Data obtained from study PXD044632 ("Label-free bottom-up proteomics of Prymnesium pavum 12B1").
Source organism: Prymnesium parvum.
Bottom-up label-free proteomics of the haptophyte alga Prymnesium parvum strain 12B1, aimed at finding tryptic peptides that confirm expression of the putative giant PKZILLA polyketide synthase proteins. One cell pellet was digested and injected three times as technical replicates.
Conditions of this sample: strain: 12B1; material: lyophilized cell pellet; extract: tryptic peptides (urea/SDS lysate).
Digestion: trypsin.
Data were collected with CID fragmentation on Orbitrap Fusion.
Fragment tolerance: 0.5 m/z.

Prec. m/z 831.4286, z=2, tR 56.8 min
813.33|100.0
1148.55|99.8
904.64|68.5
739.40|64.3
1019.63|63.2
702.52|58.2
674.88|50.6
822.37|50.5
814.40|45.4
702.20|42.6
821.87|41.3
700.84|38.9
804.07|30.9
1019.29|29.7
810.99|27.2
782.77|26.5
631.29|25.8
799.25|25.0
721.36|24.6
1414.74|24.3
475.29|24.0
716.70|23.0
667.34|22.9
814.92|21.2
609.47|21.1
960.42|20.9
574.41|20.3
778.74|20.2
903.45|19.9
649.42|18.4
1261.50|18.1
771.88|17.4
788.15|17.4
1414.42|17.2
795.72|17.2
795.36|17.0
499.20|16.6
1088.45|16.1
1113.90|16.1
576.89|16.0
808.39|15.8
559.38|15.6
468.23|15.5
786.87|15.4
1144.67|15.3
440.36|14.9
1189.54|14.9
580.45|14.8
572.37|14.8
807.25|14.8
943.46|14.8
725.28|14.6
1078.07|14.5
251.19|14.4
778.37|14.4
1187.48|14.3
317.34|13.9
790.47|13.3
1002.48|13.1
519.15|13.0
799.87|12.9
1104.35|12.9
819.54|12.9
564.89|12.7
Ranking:
1) ALESLEDSDKVGAVTK 99%
Modified residues: none
Error: -5.6 ppm
Matched intensity: 38%
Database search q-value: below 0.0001
From protein: Major vault protein (AB1Y20_020887, A0AB34JZD3)
Residues: 367-382
Observed mass: 1660.843 Da
Order taken from the database: A1-L2, S8-D9, G12-V14, T15-K16
Identified fragments:
813.33|100.0 <unassigned>
1148.55|99.8 <y11>
904.64|68.5 <y9>
739.40|64.3 <y14²⁺>
1019.63|63.2 <y10>
702.52|58.2 <y7>
674.88|50.6 <y13²⁺>
822.37|50.5 <precursor-H2O²⁺>
814.40|45.4 <unassigned>
702.20|42.6 <unassigned>
821.87|41.3 <unassigned>
700.84|38.9 <unassigned>
804.07|30.9 <unassigned>
1019.29|29.7 <unassigned>
810.99|27.2 <unassigned>
782.77|26.5 <unassigned>
631.29|25.8 <y12²⁺>
799.25|25.0 <unassigned>
721.36|24.6 <unassigned>
1414.74|24.3 <b14>
475.29|24.0 <y5>
716.70|23.0 <unassigned>
667.34|22.9 <unassigned>
814.92|21.2 <unassigned>
609.47|21.1 <unassigned>
960.42|20.9 <b9>
574.41|20.3 <y6>
778.74|20.2 <unassigned>
903.45|19.9 <unassigned>
649.42|18.4 <unassigned>
1261.50|18.1 <y12>
771.88|17.4 <unassigned>
788.15|17.4 <unassigned>
1414.42|17.2 <unassigned>
795.72|17.2 <unassigned>
795.36|17.0 <unassigned>
499.20|16.6 <unassigned>
1088.45|16.1 <b10>
1113.90|16.1 <unassigned>
576.89|16.0 <unassigned>
808.39|15.8 <unassigned>
559.38|15.6 <unassigned>
468.23|15.5 <unassigned>
786.87|15.4 <unassigned>
1144.67|15.3 <unassigned>
440.36|14.9 <unassigned>
1189.54|14.9 <unassigned>
580.45|14.8 <unassigned>
572.37|14.8 <unassigned>
807.25|14.8 <unassigned>
943.46|14.8 <unassigned>
725.28|14.6 <unassigned>
1078.07|14.5 <unassigned>
251.19|14.4 <unassigned>
778.37|14.4 <unassigned>
1187.48|14.3 <b11>
317.34|13.9 <unassigned>
790.47|13.3 <unassigned>
1002.48|13.1 <y10-NH3>
519.15|13.0 <unassigned>
799.87|12.9 <unassigned>
1104.35|12.9 <unassigned>
819.54|12.9 <unassigned>
564.89|12.7 <unassigned>